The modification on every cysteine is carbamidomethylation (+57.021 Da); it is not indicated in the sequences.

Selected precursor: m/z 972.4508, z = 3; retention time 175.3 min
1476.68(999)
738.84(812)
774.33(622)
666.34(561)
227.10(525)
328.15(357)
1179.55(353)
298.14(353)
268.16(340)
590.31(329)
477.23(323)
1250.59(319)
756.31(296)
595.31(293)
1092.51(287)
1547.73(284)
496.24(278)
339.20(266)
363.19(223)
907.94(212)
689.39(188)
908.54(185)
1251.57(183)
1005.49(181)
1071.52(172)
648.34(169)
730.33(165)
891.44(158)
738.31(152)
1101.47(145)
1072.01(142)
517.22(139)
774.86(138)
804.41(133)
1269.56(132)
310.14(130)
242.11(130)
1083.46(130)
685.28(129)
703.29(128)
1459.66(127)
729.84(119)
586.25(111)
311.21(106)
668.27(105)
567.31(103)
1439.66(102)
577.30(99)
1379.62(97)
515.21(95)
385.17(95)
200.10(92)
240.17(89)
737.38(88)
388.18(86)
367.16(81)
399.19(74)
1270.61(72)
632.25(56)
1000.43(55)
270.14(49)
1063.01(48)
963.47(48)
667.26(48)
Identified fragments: 363.19 -> y3; 477.23 -> y4; 590.31 -> y5; 689.39 -> y6; 804.41 -> y7; 891.44 -> y8; 1005.49 -> y9; 1092.51 -> y10; 1179.55 -> y11; 1250.59 -> y12; 1379.62 -> y13; 1476.68 -> y14; 738.84 -> y14(2+); 1547.73 -> y15; 907.94 -> y18(2+); 1071.52 -> y21(2+); 388.18 -> b4; 517.22 -> b5; 632.25 -> b6; 703.29 -> b7; 774.33 -> b8; 1000.43 -> b10; 1101.47 -> b11; 1269.56 -> b13; 1439.66 -> b15; 1459.66 -> y14-NH3; 729.84 -> y14-H2O(2+); 730.33 -> y14-NH3(2+); 1063.01 -> y21-NH3(2+); 242.11 -> b3-H2O; 685.28 -> b7-H2O; 756.31 -> b8-H2O; 1083.46 -> b11-H2O; 200.10 -> int(AQ); 227.10 -> int(PE); 268.16 -> int(PAV); 270.14 -> int(TPA); 298.14 -> int(APE); 310.14 -> int(PET-H2O); 328.15 -> int(PET); 339.20 -> int(PAVA); 385.17 -> int(PEAS); 399.19 -> int(APET); 496.24 -> int(PETPA); 586.25 -> int(PEASSN); 595.31 -> int(PETPAV)
Leading candidate: STAQEDAAPETPAVAPEASSNSDVLNSEK (99%)
Elemental formula: C119H191N33O52; Monoisotopic mass: 2914.3316 Da; Error: -0.3 ppm; Matched intensity: 81%; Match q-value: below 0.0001; From protein: Uncharacterized protein (TRIADDRAFT_33763, B3SD55); Position in protein: 424-452; Neutral mass: 2914.331 Da

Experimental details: The sample was obtained from Trichoplax sp. H2. Experimental condition: material: whole animals. The proteins were cleaved with trypsin. Precursors were fragmented using HCD; instrument: Q Exactive.